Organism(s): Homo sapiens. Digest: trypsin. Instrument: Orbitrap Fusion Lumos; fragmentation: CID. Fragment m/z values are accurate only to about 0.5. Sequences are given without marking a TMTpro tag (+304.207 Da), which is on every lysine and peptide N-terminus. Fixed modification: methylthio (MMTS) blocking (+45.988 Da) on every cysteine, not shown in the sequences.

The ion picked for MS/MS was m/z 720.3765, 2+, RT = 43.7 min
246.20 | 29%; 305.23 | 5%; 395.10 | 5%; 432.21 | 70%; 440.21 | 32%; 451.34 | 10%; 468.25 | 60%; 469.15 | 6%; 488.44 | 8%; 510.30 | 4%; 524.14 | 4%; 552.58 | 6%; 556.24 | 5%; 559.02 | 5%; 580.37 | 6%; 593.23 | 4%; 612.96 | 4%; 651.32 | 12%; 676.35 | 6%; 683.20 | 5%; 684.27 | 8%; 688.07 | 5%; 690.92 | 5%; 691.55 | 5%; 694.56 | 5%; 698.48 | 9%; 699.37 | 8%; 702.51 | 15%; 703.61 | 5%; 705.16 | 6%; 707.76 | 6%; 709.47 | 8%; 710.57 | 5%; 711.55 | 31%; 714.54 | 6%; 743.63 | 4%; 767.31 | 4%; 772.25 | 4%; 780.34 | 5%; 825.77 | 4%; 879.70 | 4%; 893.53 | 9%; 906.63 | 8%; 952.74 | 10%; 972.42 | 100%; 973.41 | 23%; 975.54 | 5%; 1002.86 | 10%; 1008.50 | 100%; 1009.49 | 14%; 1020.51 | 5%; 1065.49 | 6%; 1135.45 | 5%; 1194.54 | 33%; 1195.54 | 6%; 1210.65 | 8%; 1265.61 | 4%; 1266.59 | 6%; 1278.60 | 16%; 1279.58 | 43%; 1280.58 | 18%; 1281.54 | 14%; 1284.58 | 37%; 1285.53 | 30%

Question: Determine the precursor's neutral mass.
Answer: Neutral mass = 2 × (m/z − 1.00728) = 1438.738 Da.

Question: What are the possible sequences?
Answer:
1. YPSQLDGEAR (confidence 99%)

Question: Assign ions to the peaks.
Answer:
y2	246.20
y4	432.21
a1	440.21
b1	468.25
b1 iso1	469.15
p-H2O++	711.55
b4	780.34
b5	893.53
y9	972.42
y9 iso1	973.41
b6	1008.50
b6 iso1	1009.49
b7	1065.49
b8	1194.54
b8 iso1	1195.54
b9	1265.61

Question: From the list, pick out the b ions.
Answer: b1, b4, b5, b6, b7, b8 and b9.

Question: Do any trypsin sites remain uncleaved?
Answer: No.

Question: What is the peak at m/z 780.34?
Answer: mz=780.34; ion=b4; description=the first 4 residues (YPSQ), charge 1+

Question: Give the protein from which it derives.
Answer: USP6 N-terminal-like protein (USP6NL, Q92738), residues 615 to 624.